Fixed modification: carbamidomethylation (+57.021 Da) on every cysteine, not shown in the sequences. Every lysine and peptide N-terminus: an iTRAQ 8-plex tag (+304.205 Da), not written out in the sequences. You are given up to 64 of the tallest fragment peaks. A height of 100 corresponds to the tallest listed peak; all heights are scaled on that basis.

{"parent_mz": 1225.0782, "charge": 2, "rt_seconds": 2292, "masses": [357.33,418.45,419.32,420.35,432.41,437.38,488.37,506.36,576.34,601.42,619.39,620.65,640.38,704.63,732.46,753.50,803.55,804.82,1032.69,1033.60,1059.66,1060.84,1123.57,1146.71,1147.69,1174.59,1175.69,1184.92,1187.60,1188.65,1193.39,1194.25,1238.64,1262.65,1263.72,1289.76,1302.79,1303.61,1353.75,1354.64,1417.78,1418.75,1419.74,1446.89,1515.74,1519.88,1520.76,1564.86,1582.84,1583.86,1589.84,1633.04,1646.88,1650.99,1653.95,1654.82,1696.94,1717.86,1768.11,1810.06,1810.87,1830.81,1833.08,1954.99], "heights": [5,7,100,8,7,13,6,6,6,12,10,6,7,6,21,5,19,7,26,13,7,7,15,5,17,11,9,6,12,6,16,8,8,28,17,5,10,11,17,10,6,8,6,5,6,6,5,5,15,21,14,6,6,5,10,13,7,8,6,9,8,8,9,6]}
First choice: NSLLAGGDDDTM[Oxidation]SVISGM[Oxidation]SSR [0.99]
Calculated monoisotopic mass: 2448.1415 Da
Share of listed intensity explained: 56%
Cleavages seen: 11 of 20
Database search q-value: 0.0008
Source protein: Cohesin subunit SA (Stag2, A0A0G2K4D9)
Peaks accounted for:
640.38  y6+
753.50  y7+ +I
1187.60  y11+
1302.79  y12+ +D
1417.78  y13+ +D
1589.84  y15+ +GD
1717.86  y17+ +AG
1830.81  y18+ +L
419.32  b1+ +N
506.36  b2+ +S
619.39  b3+ +L
732.46  b4+ +L
803.55  b5+ +A
1032.69  b8+ +GGD
1147.69  b9+ +D
1262.65  b10+ +D
1696.94  b14+
1810.06  b15+ +I
1515.74  y14-NH3+
488.37  b2-H2O+
601.42  b3-H2O+
704.63  a4+
420.35  b1+ iso1
1033.60  b8+ iso1
1188.65  y11+ iso1
1263.72  b10+ iso1
1810.87  b15+ iso1

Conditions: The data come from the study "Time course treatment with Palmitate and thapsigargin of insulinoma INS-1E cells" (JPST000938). Species of origin: Rattus rattus. Sample details: material: INS-1E insulinoma cells; strain: INS-1E. The peptides come from proteins digested with trypsin. Spectra were recorded on LTQ Orbitrap Velos using CID fragmentation. Fragment tolerance: 0.5 m/z.